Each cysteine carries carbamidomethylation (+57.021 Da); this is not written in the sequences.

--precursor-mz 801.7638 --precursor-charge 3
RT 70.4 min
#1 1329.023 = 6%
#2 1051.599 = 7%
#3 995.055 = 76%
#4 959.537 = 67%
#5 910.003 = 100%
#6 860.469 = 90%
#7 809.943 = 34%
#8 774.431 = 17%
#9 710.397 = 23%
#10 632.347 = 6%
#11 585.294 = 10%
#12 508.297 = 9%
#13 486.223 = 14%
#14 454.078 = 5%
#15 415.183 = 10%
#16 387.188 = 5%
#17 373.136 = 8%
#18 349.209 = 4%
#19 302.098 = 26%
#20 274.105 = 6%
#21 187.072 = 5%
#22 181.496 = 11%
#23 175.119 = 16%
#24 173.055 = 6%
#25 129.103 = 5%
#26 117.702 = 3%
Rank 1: DGEIAVVTAQGVGQLEATRPVHR (prob. 99%)
Modifications: none
Elemental formula: C102H171N33O34
Mass error: +1.2 ppm
Cleavages seen: 12 of 22
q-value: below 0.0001
Taxon: Toxoplasma gondii
Order taken from the database: D1-G2, G11-V12, G13-R19, P20-H22
What each peak is:
mz,ion
910.003,y17^2
860.469,y16^2
995.055,y19^2
959.537,y18^2
809.943,y15^2
302.098,b3
710.397,y13^2
774.431,y14^2
175.119,y1
486.223,b5
415.183,b4
585.294,b6
508.297,y4
1051.599,y20^2
173.055,b2
632.347,y11^2
274.105,a3
387.188,a4
187.072,internal GE

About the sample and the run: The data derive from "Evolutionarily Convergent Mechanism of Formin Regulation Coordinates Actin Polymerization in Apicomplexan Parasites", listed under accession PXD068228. Species of origin: Toxoplasma gondii ME49. The protein sample was treated with trypsin for digestion. Instrument: Orbitrap Eclipse.